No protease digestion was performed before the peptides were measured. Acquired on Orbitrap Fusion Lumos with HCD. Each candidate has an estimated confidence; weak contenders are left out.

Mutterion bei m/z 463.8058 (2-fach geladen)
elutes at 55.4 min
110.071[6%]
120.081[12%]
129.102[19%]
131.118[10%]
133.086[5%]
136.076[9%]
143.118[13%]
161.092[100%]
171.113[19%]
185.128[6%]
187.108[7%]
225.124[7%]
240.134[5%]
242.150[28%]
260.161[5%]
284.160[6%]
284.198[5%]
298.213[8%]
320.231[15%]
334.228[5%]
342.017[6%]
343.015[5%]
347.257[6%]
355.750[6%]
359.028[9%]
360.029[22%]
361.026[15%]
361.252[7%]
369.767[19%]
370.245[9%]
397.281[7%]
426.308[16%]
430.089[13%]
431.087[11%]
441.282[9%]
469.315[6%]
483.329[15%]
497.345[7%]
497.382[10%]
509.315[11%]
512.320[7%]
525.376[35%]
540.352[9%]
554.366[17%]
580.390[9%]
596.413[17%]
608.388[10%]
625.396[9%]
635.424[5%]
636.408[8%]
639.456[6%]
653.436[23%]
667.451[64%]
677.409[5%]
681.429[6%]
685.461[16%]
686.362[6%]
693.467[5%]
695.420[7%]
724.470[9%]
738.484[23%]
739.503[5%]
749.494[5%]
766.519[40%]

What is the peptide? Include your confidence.
LQKILAVAA
Confidence: near certain, 99%

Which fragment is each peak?
161.092 is y2, 667.451 is b6, 766.519 is b7, 242.150 is b2, 596.413 is b5, 426.308 is int. KILA, 685.461 is y7, 483.329 is b4, 370.245 is b3, 298.213 is int. ILA, 225.124 is b2-NH3, 397.281 is int. ILAV, 639.456 is a6, 284.198 is int. LAV, 334.228 is b6++, 260.161 is y3, 749.494 is b7-NH3

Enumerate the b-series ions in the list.
b2, b3, b4, b5, b6 and b7.

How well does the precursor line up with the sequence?
The theoretical m/z is 463.8053, which gives an error of +1.1 ppm.